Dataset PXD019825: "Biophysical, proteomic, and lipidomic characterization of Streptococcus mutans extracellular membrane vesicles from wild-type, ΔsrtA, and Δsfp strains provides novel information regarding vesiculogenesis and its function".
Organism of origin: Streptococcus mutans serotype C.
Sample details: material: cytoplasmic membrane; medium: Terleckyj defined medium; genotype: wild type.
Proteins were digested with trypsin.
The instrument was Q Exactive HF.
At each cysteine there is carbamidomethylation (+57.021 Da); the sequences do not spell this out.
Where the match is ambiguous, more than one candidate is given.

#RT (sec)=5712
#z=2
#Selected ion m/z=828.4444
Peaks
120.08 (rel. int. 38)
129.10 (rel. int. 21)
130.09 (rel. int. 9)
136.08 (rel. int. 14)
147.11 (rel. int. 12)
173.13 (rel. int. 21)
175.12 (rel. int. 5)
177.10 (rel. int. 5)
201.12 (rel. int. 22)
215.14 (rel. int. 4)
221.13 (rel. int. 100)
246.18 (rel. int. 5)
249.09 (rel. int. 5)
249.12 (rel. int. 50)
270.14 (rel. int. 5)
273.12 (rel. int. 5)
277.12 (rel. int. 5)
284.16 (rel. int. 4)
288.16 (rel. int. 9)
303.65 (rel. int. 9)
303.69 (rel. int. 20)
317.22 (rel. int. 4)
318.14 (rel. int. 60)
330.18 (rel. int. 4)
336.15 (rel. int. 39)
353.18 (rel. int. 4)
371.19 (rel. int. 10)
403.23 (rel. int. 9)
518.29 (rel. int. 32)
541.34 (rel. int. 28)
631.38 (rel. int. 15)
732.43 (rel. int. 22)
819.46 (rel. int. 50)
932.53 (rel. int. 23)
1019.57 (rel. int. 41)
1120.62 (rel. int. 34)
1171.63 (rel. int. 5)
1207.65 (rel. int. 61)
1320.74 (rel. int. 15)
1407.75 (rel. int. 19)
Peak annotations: immonium F (120.08); y1-H2O (129.10); y1-NH3 (130.09); y1 (147.11); SL-CO internal (173.13); SL internal (201.12); TI internal (215.14); a2 (221.13); y2 (246.18); b2 (249.12); SLS-H2O internal (270.14); SNA internal (273.12); SLS internal (288.16); y3 (317.22); b3-H2O (318.14); b3 (336.15); y5 (518.29); y6 (631.38); y7 (732.43); y8 (819.46); y9 (932.53); y10 (1019.57); y11 (1120.62); y12 (1207.65); y13 (1320.74); y14 (1407.75)
Candidates: {"TFSLSTSLSTISNAVK": "99%"}
Modifications: none; Elemental formula: C72H122N18O26; Calculated monoisotopic mass: 1654.8778 Da; Precursor mass error: -2.1 ppm; Cleavages seen: 13 of 15; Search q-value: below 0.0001; From protein: Phosphoenolpyruvate carboxylase (ppc, Q8DV10); Measured neutral mass: 1654.874 Da; Stretches of unproven order: T1-F2, S12-N13